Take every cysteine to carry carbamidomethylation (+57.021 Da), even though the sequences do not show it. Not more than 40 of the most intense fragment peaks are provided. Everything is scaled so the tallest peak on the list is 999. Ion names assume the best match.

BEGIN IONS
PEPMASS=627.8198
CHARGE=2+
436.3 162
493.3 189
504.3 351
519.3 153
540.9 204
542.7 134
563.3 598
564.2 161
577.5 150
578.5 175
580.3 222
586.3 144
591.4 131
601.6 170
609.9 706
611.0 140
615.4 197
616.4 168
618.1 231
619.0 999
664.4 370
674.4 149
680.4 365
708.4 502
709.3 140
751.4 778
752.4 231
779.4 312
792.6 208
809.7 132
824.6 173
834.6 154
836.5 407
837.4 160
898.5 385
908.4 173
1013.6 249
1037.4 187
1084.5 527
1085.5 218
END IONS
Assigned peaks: 563.3 y5+ | 664.4 y6+ +T | 751.4 y7+ +S | 898.5 y8+ +F | 1013.6 y9+ +D | 1084.5 y10+ +A | 542.7 y10++ | 578.5 y11++ +A | 504.3 b5+ | 591.4 b6+ +S | 674.4 b7-H2O+ | 619.0 prec-H2O++ | 564.2 y5+ isotope | 752.4 y7+ isotope | 1085.5 y10+ isotope
Interpretation: VAADFSTPGYVK
Probability correct: 99%
Formula: C58H87N13O18
Calculated mass: 1253.6292 Da
Share of listed intensity explained: 49%
Backbone bonds with an ion: 7 of 11
From protein: Aminopeptidase (A0A8W8J4P5)
Position in protein: 166-177
Protein's organism: Magallana gigas

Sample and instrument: The sample derives from Magallana gigas. Experimental condition: material: gill mitochondria; extract: phosphoprotein-enriched mitochondrial proteins. Enzymatic digestion was performed using trypsin. MS2 resolution: low (0.5 m/z tolerance).